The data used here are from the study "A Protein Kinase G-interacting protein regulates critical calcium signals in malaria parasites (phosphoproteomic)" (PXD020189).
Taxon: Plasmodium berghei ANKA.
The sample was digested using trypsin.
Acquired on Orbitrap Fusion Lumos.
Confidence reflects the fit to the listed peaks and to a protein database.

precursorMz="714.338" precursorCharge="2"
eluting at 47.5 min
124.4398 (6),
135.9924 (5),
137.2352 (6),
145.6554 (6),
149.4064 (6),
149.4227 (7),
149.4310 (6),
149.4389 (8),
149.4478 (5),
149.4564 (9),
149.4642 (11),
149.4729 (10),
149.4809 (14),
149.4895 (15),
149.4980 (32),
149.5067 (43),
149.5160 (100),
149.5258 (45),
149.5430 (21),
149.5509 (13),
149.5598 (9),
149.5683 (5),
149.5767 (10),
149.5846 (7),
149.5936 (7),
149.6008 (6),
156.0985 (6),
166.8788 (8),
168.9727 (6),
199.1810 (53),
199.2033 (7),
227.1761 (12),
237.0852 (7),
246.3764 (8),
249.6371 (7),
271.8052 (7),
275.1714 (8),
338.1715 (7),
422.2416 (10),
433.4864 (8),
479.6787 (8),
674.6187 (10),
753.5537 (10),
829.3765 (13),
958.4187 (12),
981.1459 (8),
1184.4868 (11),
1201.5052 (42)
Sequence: IINEEEDYFQK, probability 99%
Molecular formula: C64H94N14O23 | Calculated mass: 1426.6616 Da | Explained intensity: 24% | Observed mass: 1426.661 Da | Order not fixed by the main ion series: N3-E4, E6-Y8, Q10-K11
Annotation: a2 at 199.1810, b2 at 227.1761, y2 at 275.1714, y3 at 422.2416, y6 at 829.3765, y7 at 958.4187, y9-17 at 1184.4868, y9 at 1201.5052